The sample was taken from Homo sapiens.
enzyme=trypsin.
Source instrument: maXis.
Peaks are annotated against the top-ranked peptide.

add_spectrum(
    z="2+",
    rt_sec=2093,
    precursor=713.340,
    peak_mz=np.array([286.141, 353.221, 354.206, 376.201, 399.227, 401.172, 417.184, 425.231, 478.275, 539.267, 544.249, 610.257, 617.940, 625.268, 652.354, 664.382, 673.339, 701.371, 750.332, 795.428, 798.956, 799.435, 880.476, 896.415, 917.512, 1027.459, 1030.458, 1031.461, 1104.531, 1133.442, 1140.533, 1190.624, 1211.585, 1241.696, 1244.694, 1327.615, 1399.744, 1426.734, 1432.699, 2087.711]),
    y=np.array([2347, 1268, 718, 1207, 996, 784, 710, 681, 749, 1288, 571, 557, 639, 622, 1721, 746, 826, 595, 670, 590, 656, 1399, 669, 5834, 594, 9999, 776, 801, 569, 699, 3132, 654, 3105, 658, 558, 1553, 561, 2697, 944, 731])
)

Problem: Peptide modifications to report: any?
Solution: No modifications to list.

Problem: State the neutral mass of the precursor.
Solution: Computed: 1424.665 Da. Method: (m/z − 1.00728) × 2.

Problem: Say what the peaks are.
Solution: {"539.267": "y4", "652.354": "y5 +I", "896.415": "y7 +DE", "1027.459": "y8 +M", "1140.533": "y9 +L", "1211.585": "y10 +A", "286.141": "b3 +VDA", "399.227": "b4 +L"}

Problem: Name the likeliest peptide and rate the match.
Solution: VDALMDEINFMK
Assignment confidence: high, 99%

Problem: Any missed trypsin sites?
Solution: Zero missed sites.

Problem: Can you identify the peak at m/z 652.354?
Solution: Ion y5 is the peak at m/z 652.354: the last 5 residues (INFMK), charge 1+.

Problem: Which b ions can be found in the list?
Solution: b3 and b4.